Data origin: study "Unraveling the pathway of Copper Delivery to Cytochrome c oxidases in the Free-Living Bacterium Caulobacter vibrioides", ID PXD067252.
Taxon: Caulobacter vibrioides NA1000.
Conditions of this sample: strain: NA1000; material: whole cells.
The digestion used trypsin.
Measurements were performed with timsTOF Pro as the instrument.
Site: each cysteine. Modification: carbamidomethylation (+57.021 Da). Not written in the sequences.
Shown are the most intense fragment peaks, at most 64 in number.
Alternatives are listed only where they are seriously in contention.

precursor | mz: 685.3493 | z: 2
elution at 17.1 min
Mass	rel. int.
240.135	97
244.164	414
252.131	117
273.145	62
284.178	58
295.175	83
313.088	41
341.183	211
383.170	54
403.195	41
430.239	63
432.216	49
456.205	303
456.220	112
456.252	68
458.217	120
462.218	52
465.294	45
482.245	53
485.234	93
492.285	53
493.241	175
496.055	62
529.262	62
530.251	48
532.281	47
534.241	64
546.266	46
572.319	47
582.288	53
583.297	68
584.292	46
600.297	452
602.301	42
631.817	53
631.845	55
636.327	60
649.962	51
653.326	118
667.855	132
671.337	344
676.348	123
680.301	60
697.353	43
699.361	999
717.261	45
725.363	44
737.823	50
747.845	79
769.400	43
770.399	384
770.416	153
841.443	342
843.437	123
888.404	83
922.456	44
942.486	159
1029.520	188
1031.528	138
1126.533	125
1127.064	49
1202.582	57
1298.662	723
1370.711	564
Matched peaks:
b3: 240.135
y2: 244.164
b4: 341.183
b6: 529.262
b7-H2O: 582.288
b7: 600.297
b8-H2O: 653.326
b8: 671.337
prec-H2O²⁺: 676.348
y7: 699.361
y8: 770.399
y9: 841.443
b11-H2O: 922.456
y10: 942.486
y11: 1029.520
b13: 1126.533
y14: 1298.662
Candidates, best first:
* APATSTAAPATADPK 0.99
Theoretical neutral mass: 1368.6885 Da
Precursor error: -3.3 ppm
Matched intensity: 55%
Bond coverage: 8 of 14
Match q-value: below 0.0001
Precursor neutral mass: 1368.684 Da
Residues whose order the peaks leave open: P2-A3, P9-D13, P14-K15